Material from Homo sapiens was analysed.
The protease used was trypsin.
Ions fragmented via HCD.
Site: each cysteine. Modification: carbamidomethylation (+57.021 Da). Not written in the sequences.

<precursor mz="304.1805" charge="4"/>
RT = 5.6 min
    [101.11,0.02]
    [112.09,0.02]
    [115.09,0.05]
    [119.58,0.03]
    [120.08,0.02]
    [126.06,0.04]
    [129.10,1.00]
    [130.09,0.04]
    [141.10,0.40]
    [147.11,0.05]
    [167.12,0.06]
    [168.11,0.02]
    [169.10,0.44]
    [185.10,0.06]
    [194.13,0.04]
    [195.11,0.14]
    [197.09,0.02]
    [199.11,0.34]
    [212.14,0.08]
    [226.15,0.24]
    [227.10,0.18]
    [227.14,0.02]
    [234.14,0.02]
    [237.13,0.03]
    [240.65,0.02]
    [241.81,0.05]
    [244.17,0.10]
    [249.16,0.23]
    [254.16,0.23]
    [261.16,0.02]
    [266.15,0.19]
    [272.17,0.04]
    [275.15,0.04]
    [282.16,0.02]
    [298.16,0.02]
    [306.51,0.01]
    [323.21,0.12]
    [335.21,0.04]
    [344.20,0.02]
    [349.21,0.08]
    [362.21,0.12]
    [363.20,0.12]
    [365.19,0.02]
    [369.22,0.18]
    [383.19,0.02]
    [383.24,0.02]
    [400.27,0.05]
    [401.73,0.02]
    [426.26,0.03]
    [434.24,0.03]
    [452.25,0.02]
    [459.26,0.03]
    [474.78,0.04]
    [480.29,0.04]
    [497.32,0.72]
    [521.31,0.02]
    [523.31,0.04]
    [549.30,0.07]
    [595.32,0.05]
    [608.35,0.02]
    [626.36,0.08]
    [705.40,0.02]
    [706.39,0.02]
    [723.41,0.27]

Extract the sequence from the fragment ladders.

With a charge of 4+, the precursor at m/z 304.1805 amounts to 1212.693 Da as a neutral molecule.

Starting from water plus a proton (19.018), the y series reads from the C-terminus:
y1 147.11: +128.09 = K
y2 244.17: +97.06 = P
y3 400.27: +156.10 = R
y4 497.32: +97.05 = P
y5 626.36: +129.04 = E
y6 723.41: +97.05 = P
MH+ exceeds the last y ion by 490.29, corresponding to an open gap

b ions, from the N-terminus, starting at a proton (1.007):
b2 169.10: +168.09 = a gap that may be A + P (this step gives no order)
b3 266.15: +97.05 = P
b4 363.20: +97.05 = P

b 363.20 plus y 723.41 differs from the neutral mass plus two protons by 128.10 = K

The steps fix [gap 168.09]PPKPEPRPK, where a mass stands for residues that they leave open.

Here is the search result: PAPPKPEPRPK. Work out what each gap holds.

168.09 = PA (calculated 168.090)
Total: 1212.698 Da calculated, 1212.693 Da from the precursor.

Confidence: 99%
Fragment matches: 147.11 y1; 244.17 y2; 400.27 y3; 497.32 y4; 249.16 y4 2+; 626.36 y5; 723.41 y6; 362.21 y6 2+; 241.81 y6 3+; 426.26 y7 2+; 474.78 y8 2+; 523.31 y9 2+; 349.21 y9 3+; 169.10 b2; 266.15 b3; 363.20 b4; 129.10 y1-H2O; 130.09 y1-NH3; 226.15 y2-H2O; 227.14 y2-NH3; 383.24 y3-NH3; 480.29 y4-NH3; 240.65 y4-NH3 2+; 608.35 y5-H2O; 705.40 y6-H2O; 706.39 y6-NH3; 141.10 a2; 335.21 a4; 167.12 int(PP-CO); 195.11 int(PP); 199.11 int(PE-CO); 227.10 int(PE); 254.16 int(PR); 323.21 int(PPK); 452.25 int(PKPE); 549.30 int(PPKPE); 101.11 imm(K); 112.09 imm(R-NH3)